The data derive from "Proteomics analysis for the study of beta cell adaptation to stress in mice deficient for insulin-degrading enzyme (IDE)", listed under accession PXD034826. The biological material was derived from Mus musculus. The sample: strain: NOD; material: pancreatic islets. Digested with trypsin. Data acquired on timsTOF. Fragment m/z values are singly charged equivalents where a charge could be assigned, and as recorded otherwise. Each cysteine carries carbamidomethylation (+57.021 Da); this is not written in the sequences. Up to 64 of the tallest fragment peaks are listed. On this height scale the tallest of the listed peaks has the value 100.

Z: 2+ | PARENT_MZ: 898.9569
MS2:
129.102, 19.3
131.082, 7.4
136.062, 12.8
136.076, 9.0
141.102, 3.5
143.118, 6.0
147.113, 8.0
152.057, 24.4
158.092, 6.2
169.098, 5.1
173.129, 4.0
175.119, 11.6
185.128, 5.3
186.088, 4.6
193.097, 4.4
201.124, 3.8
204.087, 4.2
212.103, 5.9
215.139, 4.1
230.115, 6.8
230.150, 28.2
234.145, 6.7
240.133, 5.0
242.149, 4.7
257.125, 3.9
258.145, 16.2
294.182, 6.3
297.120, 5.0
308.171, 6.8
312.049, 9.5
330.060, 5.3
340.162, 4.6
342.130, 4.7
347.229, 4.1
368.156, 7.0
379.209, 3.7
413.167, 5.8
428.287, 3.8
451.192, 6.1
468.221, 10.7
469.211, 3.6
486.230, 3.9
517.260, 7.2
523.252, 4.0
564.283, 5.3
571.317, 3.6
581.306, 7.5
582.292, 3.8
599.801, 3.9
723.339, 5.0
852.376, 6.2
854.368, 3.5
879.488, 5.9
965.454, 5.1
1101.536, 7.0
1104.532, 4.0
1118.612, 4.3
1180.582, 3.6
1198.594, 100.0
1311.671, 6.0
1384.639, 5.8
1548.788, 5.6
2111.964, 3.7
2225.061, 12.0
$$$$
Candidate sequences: {"TQGGAALPPEAQAEELSK": "fairly high"}
Modifications: none
Share of listed intensity explained: 41%
Cleavages seen: 7 of 17
Source protein: Golgb1 protein (Golgb1, B2RWW2)
Protein positions: 119-136
Organism: Mus musculus
Order taken from the database: T1-Q2, G3-A6, P9-E15
Assigned peaks: 129.102 -> y1-H2O | 147.113 -> y1 | 186.088 -> internal-GGA | 212.103 -> b2-H2O | 230.115 -> b2 | 234.145 -> y2 | 257.125 -> internal-GGAA | 347.229 -> y3 | 468.221 -> b6-H2O | 486.230 -> b6 | 523.252 -> internal-PPEAQ | 581.306 -> b7-H2O | 582.292 -> b7-NH3 | 599.801 -> y11(2+) | 1101.536 -> y10 | 1104.532 -> b12-NH3 | 1180.582 -> y11-H2O | 1198.594 -> y11 | 1311.671 -> y12